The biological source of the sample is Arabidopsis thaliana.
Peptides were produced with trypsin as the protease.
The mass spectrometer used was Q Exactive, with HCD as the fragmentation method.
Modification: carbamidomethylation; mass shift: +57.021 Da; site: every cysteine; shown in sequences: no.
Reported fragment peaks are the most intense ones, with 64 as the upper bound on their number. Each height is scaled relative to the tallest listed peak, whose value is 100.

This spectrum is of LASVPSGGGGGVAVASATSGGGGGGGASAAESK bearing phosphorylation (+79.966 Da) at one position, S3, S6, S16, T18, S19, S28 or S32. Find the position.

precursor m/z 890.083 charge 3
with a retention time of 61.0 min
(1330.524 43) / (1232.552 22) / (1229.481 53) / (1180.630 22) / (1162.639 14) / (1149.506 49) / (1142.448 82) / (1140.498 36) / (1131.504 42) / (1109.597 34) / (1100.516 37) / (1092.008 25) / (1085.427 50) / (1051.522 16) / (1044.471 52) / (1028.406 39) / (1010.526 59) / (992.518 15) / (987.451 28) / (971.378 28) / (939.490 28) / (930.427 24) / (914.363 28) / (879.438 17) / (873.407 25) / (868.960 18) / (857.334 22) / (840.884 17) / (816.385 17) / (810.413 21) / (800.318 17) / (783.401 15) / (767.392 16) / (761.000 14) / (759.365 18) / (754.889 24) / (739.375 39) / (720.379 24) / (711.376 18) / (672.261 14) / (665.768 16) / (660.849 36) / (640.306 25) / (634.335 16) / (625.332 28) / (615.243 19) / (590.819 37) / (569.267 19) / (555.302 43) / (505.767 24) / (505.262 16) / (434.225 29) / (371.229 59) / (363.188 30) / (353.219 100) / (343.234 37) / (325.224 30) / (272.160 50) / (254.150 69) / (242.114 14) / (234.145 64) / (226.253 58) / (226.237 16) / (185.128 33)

Ion(s) y2 at 234.145, y3 at 363.188 and y4 at 434.225: match for S28, no match for S32. Fits S28, not S19: y12 at 1028.406, y13 at 1085.427 and y14 at 1142.448. S28 accounts for y13 at 1085.427, y14 at 1142.448 and y15 at 1229.481, which T18 cannot do. Answer: S28 (LASVPSGGGGGVAVASATSGGGGGGGAS[+79.9663]AAESK).

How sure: confident, 99%
Fragment matches: {"353.22": "b4-H2O", "1142.45": "y14", "254.15": "b3-H2O", "234.15": "y2", "1010.53": "b13", "371.23": "b4", "1229.48": "y15", "1044.47": "y14-H3PO4", "272.16": "b3", "1085.43": "y13", "1149.51": "y29(2+)", "1330.52": "y16", "1131.50": "y15-H3PO4", "1028.41": "y12", "343.23": "a4", "1100.52": "y29-H3PO4(2+)", "1140.50": "y29-H2O(2+)", "1109.60": "b14", "185.13": "b2", "363.19": "y3", "434.23": "y4", "914.36": "y10", "939.49": "b12", "987.45": "y13-H3PO4", "971.38": "y11", "873.41": "y11-H3PO4", "930.43": "y12-H3PO4", "857.33": "y9", "1232.55": "y16-H3PO4", "1180.63": "b15", "615.24": "y15(2+)", "759.37": "y9-H3PO4", "816.39": "y10-H3PO4", "800.32": "y8", "505.26": "y5", "665.77": "y16(2+)", "992.52": "b13-H2O", "783.40": "b10", "672.26": "y6", "242.11": "int(PSG)"}